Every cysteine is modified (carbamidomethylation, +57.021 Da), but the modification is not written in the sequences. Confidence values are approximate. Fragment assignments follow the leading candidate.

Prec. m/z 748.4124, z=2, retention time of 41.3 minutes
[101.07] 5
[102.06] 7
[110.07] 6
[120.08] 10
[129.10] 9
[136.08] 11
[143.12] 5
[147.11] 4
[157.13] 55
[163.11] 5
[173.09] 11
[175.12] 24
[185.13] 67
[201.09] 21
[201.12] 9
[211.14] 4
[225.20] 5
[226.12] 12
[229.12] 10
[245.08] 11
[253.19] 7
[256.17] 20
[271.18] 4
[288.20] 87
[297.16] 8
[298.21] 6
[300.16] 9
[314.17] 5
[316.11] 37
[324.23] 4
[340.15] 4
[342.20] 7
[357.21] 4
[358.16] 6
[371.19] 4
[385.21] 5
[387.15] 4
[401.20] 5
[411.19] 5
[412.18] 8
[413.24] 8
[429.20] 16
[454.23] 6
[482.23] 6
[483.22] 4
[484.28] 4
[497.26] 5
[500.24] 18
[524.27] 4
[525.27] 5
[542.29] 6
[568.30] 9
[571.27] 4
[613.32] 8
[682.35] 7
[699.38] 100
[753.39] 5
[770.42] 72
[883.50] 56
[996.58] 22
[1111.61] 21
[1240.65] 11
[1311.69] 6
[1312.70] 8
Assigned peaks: 175.12 is y1 +R, 288.20 is y2 +L, 699.38 is y6, 770.42 is y7 +A, 883.50 is y8 +L, 996.58 is y9 +L, 1111.61 is y10 +D, 1240.65 is y11 +E, 1311.69 is y12 +A, 185.13 is b2 +AL, 256.17 is b3 +A, 385.21 is b4 +E, 500.24 is b5 +D, 613.32 is b6 +L, 271.18 is y2-NH3, 682.35 is y6-NH3, 753.39 is y7-NH3, 482.23 is b5-H2O, 157.13 is a2, 357.21 is a4, 173.09 is int AE-CO, 201.09 is int AE, 201.12 is int DL-CO, 226.12 is int PQ, 229.12 is int DL, 245.08 is int ED, 297.16 is int APQ, 298.21 is int LLA, 300.16 is int ADL, 314.17 is int LAE, 316.11 is int AED, 340.15 is int EDL-H2O, 342.20 is int DLL, 358.16 is int EDL, 412.18 is int PQAD, 413.24 is int DLLA, 429.20 is int LAED, 525.27 is int PQADL, 101.07 is imm Q, 102.06 is imm E, 1312.70 is y12 M+1
Top hit: ALAEDLLAPQADLR, 99%
Elemental formula: C65H110N18O22; Precursor error: +4.0 ppm; Share of listed intensity explained: 86%; Bond coverage: 9 of 13; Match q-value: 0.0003; Protein match: Leucine rich alpha-2-glycoprotein 1 (LRG1, A0A9L0T558); Position in protein: 321-334; Precursor neutral mass: 1494.810 Da; Order not fixed by the main ion series: A1-L2, P9-D12

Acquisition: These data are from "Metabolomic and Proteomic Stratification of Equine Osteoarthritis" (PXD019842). Origin (species): Equus caballus. Experimental condition: material: synovial fluid; extract: native (no depletion). Proteins were subjected to digestion with trypsin. Instrument for these spectra: Q Exactive.